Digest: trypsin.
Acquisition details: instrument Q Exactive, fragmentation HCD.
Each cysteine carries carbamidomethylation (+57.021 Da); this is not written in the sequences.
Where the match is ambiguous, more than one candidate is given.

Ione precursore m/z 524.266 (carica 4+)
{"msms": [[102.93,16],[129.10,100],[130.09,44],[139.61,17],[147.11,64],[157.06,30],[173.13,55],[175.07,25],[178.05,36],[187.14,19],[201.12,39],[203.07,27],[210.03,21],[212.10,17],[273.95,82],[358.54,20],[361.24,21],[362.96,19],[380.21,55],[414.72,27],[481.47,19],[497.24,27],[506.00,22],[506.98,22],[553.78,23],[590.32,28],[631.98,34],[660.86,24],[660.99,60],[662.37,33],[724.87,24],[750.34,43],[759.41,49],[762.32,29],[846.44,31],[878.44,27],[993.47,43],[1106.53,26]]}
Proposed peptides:
  ISDSDKQTILDKCNDTIK - 99%
Molecular formula: C86H148N24O34S | Bond coverage: 12 of 17 | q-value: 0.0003
Interpreted peaks: 129.10: y1-H2O, 147.11: y1, 660.99: y17+++, 173.13: a2, 130.09: y1-NH3, 993.47: y8, 750.34: y6, 201.12: b2, 631.98: y16+++, 846.44: y14++, 590.32: y5, 203.07: int SD, 497.24: y8++, 878.44: y7, 1106.53: y9, 175.07: int SD-CO, 660.86: y11++, 724.87: y12++, 553.78: y9++, 361.24: y3